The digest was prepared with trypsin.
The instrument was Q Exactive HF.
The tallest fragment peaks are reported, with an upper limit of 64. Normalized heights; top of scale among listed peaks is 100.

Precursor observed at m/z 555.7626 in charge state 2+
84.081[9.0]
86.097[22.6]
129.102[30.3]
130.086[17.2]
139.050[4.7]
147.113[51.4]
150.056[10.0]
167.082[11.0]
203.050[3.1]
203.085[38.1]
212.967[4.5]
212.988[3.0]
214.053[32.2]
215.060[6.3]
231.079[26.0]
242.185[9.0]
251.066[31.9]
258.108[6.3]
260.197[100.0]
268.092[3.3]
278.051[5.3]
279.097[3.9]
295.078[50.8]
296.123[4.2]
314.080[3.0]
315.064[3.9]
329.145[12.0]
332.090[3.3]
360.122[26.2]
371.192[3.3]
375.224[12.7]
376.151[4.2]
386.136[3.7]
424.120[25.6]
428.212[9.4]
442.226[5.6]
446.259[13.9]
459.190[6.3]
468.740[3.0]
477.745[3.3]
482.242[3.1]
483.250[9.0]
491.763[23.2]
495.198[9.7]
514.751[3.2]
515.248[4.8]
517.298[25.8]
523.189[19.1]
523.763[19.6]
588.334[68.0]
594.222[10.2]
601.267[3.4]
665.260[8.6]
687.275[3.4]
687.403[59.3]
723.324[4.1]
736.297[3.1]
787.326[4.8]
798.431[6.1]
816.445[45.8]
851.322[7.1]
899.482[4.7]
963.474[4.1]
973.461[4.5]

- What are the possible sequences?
  M(ox)M(ox)EVAAADIK (confident)

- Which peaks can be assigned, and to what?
  - 84.081: imm(K-NH3)
- 86.097: imm(L/I)
- 129.102: y1-H2O
- 130.086: y1-NH3
- 147.113: y1
- 231.079: b2-CH4SO
- 242.185: y2-H2O
- 258.108: internal AAD
- 260.197: y2
- 295.078: b2
- 329.145: internal AAAD
- 360.122: b3-CH4SO
- 371.192: internal EVAA
- 375.224: y3
- 376.151: internal M(ox)EV
- 424.120: b3
- 446.259: y4
- 459.190: b4-CH4SO
- 482.242: y9++
- 517.298: y5
- 523.189: b4
- 523.763: parent-CH4SO++
- 588.334: y6
- 594.222: b5
- 601.267: b6-CH4SO
- 665.260: b6
- 687.403: y7
- 736.297: b7
- 787.326: b8-CH4SO
- 798.431: y8-H2O
- 816.445: y8
- 851.322: b8
- 899.482: y9-CH4SO
- 963.474: y9